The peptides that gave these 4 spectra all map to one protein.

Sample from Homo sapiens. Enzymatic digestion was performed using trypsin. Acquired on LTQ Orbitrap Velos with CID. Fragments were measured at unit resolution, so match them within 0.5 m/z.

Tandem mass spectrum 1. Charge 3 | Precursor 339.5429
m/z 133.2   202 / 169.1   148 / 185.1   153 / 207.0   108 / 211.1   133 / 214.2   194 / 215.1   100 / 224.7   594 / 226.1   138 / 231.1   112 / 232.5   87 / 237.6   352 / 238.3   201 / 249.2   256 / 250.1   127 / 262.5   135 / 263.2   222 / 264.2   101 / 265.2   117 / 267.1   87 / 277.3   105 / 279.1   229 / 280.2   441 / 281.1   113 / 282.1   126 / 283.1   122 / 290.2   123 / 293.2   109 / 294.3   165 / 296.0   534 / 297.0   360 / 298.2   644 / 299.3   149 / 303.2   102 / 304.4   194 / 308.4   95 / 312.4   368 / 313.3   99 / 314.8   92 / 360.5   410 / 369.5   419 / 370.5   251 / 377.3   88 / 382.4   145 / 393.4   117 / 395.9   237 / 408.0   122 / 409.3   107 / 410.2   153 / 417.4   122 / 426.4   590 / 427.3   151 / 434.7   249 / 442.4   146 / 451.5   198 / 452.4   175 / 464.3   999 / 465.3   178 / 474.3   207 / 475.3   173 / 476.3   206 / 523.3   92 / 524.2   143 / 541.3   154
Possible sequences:
1. LR(+10)PVDQLR(+10) (near certain, 99%)
Ion assignments:
m/z 133.2   202 = ? / 169.1   148 = ? / 185.1   153 = y1 / 207.0   108 = ? / 211.1   133 = ? / 214.2   194 = ? / 215.1   100 = ? / 224.7   594 = ? / 226.1   138 = ? / 231.1   112 = ? / 232.5   87 = ? / 237.6   352 = ? / 238.3   201 = ? / 249.2   256 = ? / 250.1   127 = ? / 262.5   135 = ? / 263.2   222 = ? / 264.2   101 = ? / 265.2   117 = ? / 267.1   87 = ? / 277.3   105 = ? / 279.1   229 = ? / 280.2   441 = b2 / 281.1   113 = ? / 282.1   126 = ? / 283.1   122 = ? / 290.2   123 = ? / 293.2   109 = ? / 294.3   165 = ? / 296.0   534 = ? / 297.0   360 = ? / 298.2   644 = y2 / 299.3   149 = ? / 303.2   102 = ? / 304.4   194 = ? / 308.4   95 = ? / 312.4   368 = ? / 313.3   99 = ? / 314.8   92 = ? / 360.5   410 = b6²⁺ / 369.5   419 = y6²⁺ / 370.5   251 = ? / 377.3   88 = b3 / 382.4   145 = ? / 393.4   117 = ? / 395.9   237 = ? / 408.0   122 = ? / 409.3   107 = ? / 410.2   153 = ? / 417.4   122 = ? / 426.4   590 = y3 / 427.3   151 = y3 iso1 / 434.7   249 = ? / 442.4   146 = ? / 451.5   198 = ? / 452.4   175 = ? / 464.3   999 = ? / 465.3   178 = ? / 474.3   207 = ? / 475.3   173 = ? / 476.3   206 = b4 / 523.3   92 = ? / 524.2   143 = ? / 541.3   154 = y4

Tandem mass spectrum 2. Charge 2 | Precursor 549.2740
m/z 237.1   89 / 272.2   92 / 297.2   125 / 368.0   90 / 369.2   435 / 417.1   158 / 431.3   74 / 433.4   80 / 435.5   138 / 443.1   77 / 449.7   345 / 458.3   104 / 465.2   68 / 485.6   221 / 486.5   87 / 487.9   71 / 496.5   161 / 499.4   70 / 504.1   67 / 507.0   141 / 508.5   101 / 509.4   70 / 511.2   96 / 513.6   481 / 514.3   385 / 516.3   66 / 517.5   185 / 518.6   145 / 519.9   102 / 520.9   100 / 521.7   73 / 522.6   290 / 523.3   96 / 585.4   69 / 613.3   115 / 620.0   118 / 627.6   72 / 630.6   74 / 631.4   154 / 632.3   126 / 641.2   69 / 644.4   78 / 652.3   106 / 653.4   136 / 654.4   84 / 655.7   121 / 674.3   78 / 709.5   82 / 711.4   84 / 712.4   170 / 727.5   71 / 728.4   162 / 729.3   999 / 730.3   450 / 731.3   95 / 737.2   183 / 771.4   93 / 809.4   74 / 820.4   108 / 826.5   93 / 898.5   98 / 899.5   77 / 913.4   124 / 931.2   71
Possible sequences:
1. SR(+10)DPFWNR(+10) (near certain, 98%)
Ion assignments:
m/z 237.1   89 = b2-NH3 / 272.2   92 = ? / 297.2   125 = ? / 368.0   90 = ? / 369.2   435 = b3 / 417.1   158 = ? / 431.3   74 = ? / 433.4   80 = ? / 435.5   138 = ? / 443.1   77 = ? / 449.7   345 = ? / 458.3   104 = ? / 465.2   68 = ? / 485.6   221 = ? / 486.5   87 = ? / 487.9   71 = ? / 496.5   161 = ? / 499.4   70 = ? / 504.1   67 = ? / 507.0   141 = ? / 508.5   101 = ? / 509.4   70 = ? / 511.2   96 = ? / 513.6   481 = ? / 514.3   385 = ? / 516.3   66 = ? / 517.5   185 = ? / 518.6   145 = ? / 519.9   102 = ? / 520.9   100 = ? / 521.7   73 = ? / 522.6   290 = ? / 523.3   96 = ? / 585.4   69 = ? / 613.3   115 = b5 / 620.0   118 = ? / 627.6   72 = ? / 630.6   74 = ? / 631.4   154 = ? / 632.3   126 = y4 / 641.2   69 = ? / 644.4   78 = ? / 652.3   106 = ? / 653.4   136 = ? / 654.4   84 = ? / 655.7   121 = ? / 674.3   78 = ? / 709.5   82 = ? / 711.4   84 = ? / 712.4   170 = y5-NH3 / 727.5   71 = ? / 728.4   162 = ? / 729.3   999 = y5 / 730.3   450 = y5 iso1 / 731.3   95 = ? / 737.2   183 = ? / 771.4   93 = a6 / 809.4   74 = ? / 820.4   108 = ? / 826.5   93 = ? / 898.5   98 = ? / 899.5   77 = ? / 913.4   124 = b7 / 931.2   71 = ?

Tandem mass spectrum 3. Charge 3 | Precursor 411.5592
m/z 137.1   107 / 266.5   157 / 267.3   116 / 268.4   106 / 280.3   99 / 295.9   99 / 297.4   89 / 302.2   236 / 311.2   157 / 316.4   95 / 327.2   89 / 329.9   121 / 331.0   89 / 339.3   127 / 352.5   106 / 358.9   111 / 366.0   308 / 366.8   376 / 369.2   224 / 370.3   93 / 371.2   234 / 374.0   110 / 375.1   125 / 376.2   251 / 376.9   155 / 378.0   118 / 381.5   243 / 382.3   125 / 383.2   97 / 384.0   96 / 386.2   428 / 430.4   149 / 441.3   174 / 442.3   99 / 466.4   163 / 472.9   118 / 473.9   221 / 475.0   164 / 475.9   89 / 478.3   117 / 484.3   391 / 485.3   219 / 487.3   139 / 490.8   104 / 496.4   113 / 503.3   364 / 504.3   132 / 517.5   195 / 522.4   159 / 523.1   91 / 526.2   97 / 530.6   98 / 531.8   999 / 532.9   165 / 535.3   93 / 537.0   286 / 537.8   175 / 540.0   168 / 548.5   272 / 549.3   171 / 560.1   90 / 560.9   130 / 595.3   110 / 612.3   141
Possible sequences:
1. K(+8)FHEAQLSEK(+8) (near certain, 99%)
Ion assignments:
m/z 137.1   107 = ? / 266.5   157 = ? / 267.3   116 = ? / 268.4   106 = ? / 280.3   99 = ? / 295.9   99 = ? / 297.4   89 = ? / 302.2   236 = ? / 311.2   157 = ? / 316.4   95 = ? / 327.2   89 = ? / 329.9   121 = ? / 331.0   89 = ? / 339.3   127 = ? / 352.5   106 = ? / 358.9   111 = ? / 366.0   308 = ? / 366.8   376 = ? / 369.2   224 = ? / 370.3   93 = ? / 371.2   234 = y3 / 374.0   110 = ? / 375.1   125 = ? / 376.2   251 = ? / 376.9   155 = ? / 378.0   118 = ? / 381.5   243 = ? / 382.3   125 = ? / 383.2   97 = ? / 384.0   96 = ? / 386.2   428 = ? / 430.4   149 = ? / 441.3   174 = ? / 442.3   99 = ? / 466.4   163 = ? / 472.9   118 = ? / 473.9   221 = ? / 475.0   164 = ? / 475.9   89 = ? / 478.3   117 = ? / 484.3   391 = y4 / 485.3   219 = ? / 487.3   139 = ? / 490.8   104 = ? / 496.4   113 = ? / 503.3   364 = ? / 504.3   132 = ? / 517.5   195 = ? / 522.4   159 = ? / 523.1   91 = ? / 526.2   97 = ? / 530.6   98 = ? / 531.8   999 = ? / 532.9   165 = ? / 535.3   93 = ? / 537.0   286 = ? / 537.8   175 = ? / 540.0   168 = b9²⁺ or y9-H2O²⁺ / 548.5   272 = ? / 549.3   171 = ? / 560.1   90 = ? / 560.9   130 = ? / 595.3   110 = ? / 612.3   141 = y5

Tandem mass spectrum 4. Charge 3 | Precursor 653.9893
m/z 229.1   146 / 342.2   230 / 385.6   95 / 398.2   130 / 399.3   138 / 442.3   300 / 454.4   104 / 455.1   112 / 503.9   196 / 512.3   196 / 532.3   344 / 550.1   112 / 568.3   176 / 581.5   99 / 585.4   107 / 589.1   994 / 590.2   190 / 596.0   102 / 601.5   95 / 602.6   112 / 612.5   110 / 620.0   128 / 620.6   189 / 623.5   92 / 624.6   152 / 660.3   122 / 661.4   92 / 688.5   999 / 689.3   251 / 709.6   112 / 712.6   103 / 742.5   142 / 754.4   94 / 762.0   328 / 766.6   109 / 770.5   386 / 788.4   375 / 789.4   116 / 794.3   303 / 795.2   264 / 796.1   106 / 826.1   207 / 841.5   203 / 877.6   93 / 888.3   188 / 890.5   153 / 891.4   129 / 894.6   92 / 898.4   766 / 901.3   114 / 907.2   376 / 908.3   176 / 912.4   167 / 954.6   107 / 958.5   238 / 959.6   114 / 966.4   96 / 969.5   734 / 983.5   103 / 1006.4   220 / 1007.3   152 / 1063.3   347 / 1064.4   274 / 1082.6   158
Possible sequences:
1. HGEPEEDIVGLQAFQER(+6) (near certain, 99%)
Ion assignments:
m/z 229.1   146 = ? / 342.2   230 = ? / 385.6   95 = ? / 398.2   130 = ? / 399.3   138 = ? / 442.3   300 = ? / 454.4   104 = b8²⁺ / 455.1   112 = ? / 503.9   196 = b9²⁺ / 512.3   196 = ? / 532.3   344 = b10²⁺ / 550.1   112 = b5 / 568.3   176 = ? / 581.5   99 = ? / 585.4   107 = y4 / 589.1   994 = b11²⁺ / 590.2   190 = ? / 596.0   102 = ? / 601.5   95 = ? / 602.6   112 = ? / 612.5   110 = ? / 620.0   128 = ? / 620.6   189 = ? / 623.5   92 = ? / 624.6   152 = ? / 660.3   122 = ? / 661.4   92 = ? / 688.5   999 = b13²⁺ / 689.3   251 = ? / 709.6   112 = ? / 712.6   103 = ? / 742.5   142 = ? / 754.4   94 = ? / 762.0   328 = b14²⁺ / 766.6   109 = ? / 770.5   386 = y13²⁺ / 788.4   375 = ? / 789.4   116 = ? / 794.3   303 = b7 / 795.2   264 = ? / 796.1   106 = ? / 826.1   207 = b15²⁺ / 841.5   203 = ? / 877.6   93 = ? / 888.3   188 = ? / 890.5   153 = b16²⁺ / 891.4   129 = ? / 894.6   92 = ? / 898.4   766 = ? / 901.3   114 = ? / 907.2   376 = b8 / 908.3   176 = b8 iso1 / 912.4   167 = ? / 954.6   107 = y8 / 958.5   238 = ? / 959.6   114 = ? / 966.4   96 = ? / 969.5   734 = ? / 983.5   103 = ? / 1006.4   220 = b9 / 1007.3   152 = b9 iso1 / 1063.3   347 = b10 / 1064.4   274 = b10 iso1 / 1082.6   158 = ?

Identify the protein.
Nuclear pore complex protein Nup155 (NUP155, O75694).

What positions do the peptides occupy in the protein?
LRPVDQLR (514-521), KFHEAQLSEK (766-775), HGEPEEDIVGLQAFQER (952-968), SRDPFWNR (1309-1316).

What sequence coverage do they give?
Of the 1391 residues in the protein, the peptides cover 43, or 3%.